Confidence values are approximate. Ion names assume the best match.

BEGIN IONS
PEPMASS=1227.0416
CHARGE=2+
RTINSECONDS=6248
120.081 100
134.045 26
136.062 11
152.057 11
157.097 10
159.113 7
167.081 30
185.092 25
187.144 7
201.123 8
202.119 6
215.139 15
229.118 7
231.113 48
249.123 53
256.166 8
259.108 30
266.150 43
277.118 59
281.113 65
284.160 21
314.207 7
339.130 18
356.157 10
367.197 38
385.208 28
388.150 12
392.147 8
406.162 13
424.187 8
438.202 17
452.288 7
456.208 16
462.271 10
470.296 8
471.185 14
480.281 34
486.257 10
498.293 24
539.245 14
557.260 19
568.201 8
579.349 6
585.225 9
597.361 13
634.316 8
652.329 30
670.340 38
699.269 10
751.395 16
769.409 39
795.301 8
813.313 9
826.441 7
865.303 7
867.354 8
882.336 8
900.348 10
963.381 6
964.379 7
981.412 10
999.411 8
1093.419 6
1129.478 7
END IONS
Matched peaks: 120.081: F immonium | 134.045: y1 | 266.150: internal PSV-H2O | 281.113: y2 | 284.160: internal PSV | 314.207: internal VTL | 339.130: b4-H2O | 356.157: internal PSGN | 385.208: internal PSVT | 388.150: internal EFE-H2O | 392.147: y3-H2O | 406.162: internal EFE | 424.187: internal FEF | 438.202: b5-H2O | 456.208: b5 | 471.185: internal PSGND | 498.293: internal PSVTL | 539.245: b6-H2O | 557.260: b6 | 597.361: internal PSVTLV | 652.329: b7-H2O | 670.340: b7 | 751.395: b8-H2O | 769.409: b8
Top hit: GDPSVTLVGGPSGNDGGNSVEFEFD [0.90]
Calculated monoisotopic mass: 2452.0666 Da; Precursor error: +0.8 ppm; Bond coverage: 6 of 24; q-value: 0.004; Neutral mass: 2452.069 Da; Peptide ends: one end was not made by the enzyme

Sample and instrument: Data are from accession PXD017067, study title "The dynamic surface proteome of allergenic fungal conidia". The study profiles surface-exposed and secreted proteins of allergenic fungal conidia by trypsin shaving, comparing the Aspergillus fumigatus surface proteome across growth temperatures and germination stages, and extends the comparison to Alternaria alternata, Penicillium rubens and Cladosporium herbarum. Sample details: strain: CEA10; material: resting conidia. The proteins were cleaved with trypsin. The measurements were made on Q Exactive.